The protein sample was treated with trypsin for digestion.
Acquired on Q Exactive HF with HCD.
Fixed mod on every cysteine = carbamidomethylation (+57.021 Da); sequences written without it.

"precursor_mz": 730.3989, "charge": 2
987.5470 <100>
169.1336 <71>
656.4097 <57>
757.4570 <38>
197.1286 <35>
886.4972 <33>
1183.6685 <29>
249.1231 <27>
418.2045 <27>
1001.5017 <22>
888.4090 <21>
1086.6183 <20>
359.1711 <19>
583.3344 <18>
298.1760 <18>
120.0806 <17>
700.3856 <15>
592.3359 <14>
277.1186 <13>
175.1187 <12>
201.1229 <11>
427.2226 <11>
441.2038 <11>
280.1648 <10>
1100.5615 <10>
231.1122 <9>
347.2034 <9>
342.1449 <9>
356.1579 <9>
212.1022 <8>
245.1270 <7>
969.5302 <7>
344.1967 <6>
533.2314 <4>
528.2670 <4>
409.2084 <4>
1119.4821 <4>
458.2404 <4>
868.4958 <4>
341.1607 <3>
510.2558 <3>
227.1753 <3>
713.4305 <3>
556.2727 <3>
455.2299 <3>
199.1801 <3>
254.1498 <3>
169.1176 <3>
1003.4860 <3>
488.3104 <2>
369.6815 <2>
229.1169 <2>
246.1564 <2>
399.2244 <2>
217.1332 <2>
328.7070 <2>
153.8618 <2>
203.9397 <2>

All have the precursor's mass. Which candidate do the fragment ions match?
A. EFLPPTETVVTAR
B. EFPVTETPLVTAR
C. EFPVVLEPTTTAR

B, peptide EFPVTETPLVTAR. Count of matched b and y ions: 6 for A, 12 for B and 8 for C.

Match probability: 0.90
Marked peaks: 175.1187 [y1+], 246.1564 [y2+], 347.2034 [y3+], 656.4097 [y6+], 328.7070 [y6++], 757.4570 [y7+], 886.4972 [y8+], 987.5470 [y9+], 1086.6183 [y10+], 1183.6685 [y11+], 592.3359 [y11++], 277.1186 [b2+], 868.4958 [y8-H2O+], 969.5302 [y9-H2O+], 583.3344 [y11-H2O++], 356.1579 [b3-H2O+], 455.2299 [b4-H2O+], 556.2727 [b5-H2O+], 249.1231 [a2+], 169.1336 [int(PV-CO)], 197.1286 [int(PV)], 201.1229 [int(VT)], 217.1332 [int(FP-CO)], 245.1270 [int(FP)], 280.1648 [int(PVT-H2O)], 298.1760 [int(PVT)], 344.1967 [int(FPV)], 528.2670 [int(PVTET)], 120.0806 [immonium F]